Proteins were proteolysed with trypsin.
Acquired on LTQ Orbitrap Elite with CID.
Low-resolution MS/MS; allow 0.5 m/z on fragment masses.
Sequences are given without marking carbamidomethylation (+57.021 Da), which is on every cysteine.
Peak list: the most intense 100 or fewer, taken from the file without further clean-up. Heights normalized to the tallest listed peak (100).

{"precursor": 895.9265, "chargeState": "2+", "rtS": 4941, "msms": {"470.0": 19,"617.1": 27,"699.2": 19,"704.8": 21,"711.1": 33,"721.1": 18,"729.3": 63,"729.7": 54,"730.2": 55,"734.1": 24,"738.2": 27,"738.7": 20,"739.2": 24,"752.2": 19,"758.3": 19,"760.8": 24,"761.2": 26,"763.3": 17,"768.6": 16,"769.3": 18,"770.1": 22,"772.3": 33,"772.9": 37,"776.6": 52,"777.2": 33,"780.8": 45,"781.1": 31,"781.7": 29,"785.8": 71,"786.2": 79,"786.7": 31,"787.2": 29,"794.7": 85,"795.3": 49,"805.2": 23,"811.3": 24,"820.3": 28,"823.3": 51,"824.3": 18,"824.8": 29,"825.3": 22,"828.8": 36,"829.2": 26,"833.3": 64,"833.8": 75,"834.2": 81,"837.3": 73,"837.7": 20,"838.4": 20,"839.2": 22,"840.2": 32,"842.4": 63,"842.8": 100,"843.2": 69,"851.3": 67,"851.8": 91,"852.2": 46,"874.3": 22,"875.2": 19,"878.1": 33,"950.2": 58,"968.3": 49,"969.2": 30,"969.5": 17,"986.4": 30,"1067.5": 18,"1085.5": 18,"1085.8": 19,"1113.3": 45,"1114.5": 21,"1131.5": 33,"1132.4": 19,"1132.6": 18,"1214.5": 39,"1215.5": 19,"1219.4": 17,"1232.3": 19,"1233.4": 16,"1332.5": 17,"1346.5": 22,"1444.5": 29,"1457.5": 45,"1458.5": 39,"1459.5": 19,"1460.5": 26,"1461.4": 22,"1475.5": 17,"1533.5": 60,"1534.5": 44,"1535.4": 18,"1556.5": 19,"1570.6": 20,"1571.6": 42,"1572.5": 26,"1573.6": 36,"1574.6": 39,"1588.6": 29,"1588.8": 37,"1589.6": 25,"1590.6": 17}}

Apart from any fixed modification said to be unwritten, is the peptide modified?
No, none to report.

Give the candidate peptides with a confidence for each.
EKPDFSTYYTNELLA
Match confidence: 0.99

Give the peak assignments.
823.3 y7, 986.4 y8 +Y, 1533.5 y13, 470.0 b4, 617.1 b5 +F, 805.2 b7 +ST, 968.3 b8 +Y, 1131.5 b9 +Y, 1232.3 b10 +T, 1346.5 b11 +N, 1475.5 b12 +E, 1588.6 b13 +L, 1570.6 b13-H2O, 824.3 y7 13C, 969.2 b8 13C, 1132.4 b9 13C, 1233.4 b10 13C, 1534.5 y13 13C

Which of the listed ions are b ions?
b4, b5, b7, b8, b9, b10, b11, b12 and b13.